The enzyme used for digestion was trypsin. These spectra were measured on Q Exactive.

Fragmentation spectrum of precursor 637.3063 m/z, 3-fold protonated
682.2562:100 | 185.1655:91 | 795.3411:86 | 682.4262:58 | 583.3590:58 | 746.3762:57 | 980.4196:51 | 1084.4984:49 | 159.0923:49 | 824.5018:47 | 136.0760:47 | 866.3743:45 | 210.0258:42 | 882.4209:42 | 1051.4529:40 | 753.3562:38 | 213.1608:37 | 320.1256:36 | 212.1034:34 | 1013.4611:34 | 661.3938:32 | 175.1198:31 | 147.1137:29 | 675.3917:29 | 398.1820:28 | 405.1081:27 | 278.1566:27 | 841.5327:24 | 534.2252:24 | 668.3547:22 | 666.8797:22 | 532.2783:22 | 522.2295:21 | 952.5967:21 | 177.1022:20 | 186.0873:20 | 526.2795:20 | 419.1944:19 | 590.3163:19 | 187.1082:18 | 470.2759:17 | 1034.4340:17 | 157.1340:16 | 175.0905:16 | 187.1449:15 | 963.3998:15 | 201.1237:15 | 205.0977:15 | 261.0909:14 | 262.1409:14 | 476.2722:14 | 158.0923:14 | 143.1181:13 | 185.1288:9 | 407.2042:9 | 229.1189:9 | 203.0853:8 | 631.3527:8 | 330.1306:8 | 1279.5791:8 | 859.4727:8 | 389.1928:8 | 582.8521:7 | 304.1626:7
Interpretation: LVGFDVDIANALC[Carbamidomethyl]DEMK
Posterior probability: 0.99
PTMs: carbamidomethylation on C13 | Error: +0.5 ppm | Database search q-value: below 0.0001
Fragment matches: 147.1137: y1, 185.1655: a2, 213.1608: b2, 278.1566: y2, 320.1256: internal-GFD, 330.1306: internal-DVD, 389.1928: y3-H2O, 398.1820: y6 2+, 405.1081: internal-C[Carbamidomethyl]DE, 407.2042: y3, 419.1944: internal-VGFD, 522.2295: y4, 532.2783: b5, 631.3527: b6, 682.2562: y5, 746.3762: b7, 795.3411: y6, 859.4727: b8, 866.3743: y7, 963.3998: y8-NH3, 980.4196: y8, 1034.4340: y9-NH3, 1051.4529: y9, 1279.5791: y11
Apparently also in the isolation window: VRDVLVAAKPNWIAMEYNTIDK, charge 4, m/z 637.34; its peaks: 262.1409: y2, 470.2759: b4, 476.2722: y4, 583.3590: b5, 590.3163: y5, 682.4262: b6, 824.5018: b8, 882.4209: y7, 952.5967: b9, 1013.4611: y8, 1084.4984: y9